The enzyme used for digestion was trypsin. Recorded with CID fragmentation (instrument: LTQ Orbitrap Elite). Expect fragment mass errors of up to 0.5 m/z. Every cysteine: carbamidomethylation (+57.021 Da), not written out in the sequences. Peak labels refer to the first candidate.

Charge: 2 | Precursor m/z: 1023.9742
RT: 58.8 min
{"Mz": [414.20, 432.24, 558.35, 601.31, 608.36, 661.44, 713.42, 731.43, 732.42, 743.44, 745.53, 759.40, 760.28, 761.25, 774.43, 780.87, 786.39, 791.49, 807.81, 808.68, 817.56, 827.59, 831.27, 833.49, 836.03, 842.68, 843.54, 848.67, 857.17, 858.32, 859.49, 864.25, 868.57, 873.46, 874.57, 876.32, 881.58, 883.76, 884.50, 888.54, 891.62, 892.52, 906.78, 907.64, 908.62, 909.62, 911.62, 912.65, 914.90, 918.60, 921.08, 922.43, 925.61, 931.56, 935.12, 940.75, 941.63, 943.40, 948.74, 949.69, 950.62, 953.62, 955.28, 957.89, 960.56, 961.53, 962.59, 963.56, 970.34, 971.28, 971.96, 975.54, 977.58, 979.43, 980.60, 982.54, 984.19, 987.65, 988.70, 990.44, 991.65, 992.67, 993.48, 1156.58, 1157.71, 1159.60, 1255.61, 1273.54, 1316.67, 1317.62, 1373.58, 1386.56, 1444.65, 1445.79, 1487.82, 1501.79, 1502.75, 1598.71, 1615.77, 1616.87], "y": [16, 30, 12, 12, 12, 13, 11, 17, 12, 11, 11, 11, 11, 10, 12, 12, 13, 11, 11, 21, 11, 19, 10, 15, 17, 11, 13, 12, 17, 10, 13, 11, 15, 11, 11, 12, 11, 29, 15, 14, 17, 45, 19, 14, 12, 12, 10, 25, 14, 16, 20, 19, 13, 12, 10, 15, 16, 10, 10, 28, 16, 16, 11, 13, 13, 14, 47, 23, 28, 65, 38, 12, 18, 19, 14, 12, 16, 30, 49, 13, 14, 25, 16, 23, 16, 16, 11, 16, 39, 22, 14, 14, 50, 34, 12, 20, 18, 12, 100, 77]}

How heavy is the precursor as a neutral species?
From (m/z − 1.00728) × 2 we get 2045.934 Da.

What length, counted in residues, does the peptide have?
Number of residues: 20.

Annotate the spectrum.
{"432.24": "y5", "731.43": "y9", "1159.60": "y12 +HMC", "1273.54": "y13 +N", "1386.56": "y14 +I", "743.44": "y15 2+ +V", "661.44": "b6", "774.43": "b7 +I", "888.54": "b8 +N", "1156.58": "b10 +HM", "1316.67": "b11 +C", "1373.58": "b12 +G", "1444.65": "b13 +A", "1501.79": "b14 +G", "1615.77": "b15 +N", "892.52": "b17 2+ +PA", "414.20": "y5-H2O", "1598.71": "b15-NH3", "1157.71": "b10 M+1", "1317.62": "b11 M+1", "1445.79": "b13 M+1", "1502.75": "b14 M+1", "1616.87": "b15 M+1"}

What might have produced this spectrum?
IYVDAVINHMCGAGNPAGTS (prob. 99%)

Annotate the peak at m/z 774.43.
Assignment for m/z 774.43: b7, i.e. the first 7 residues (IYVDAVI), charge 1+.

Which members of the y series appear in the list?
y5, y9, y12, y13, y14 and y15.

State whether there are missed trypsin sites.
Missed cleavages: none.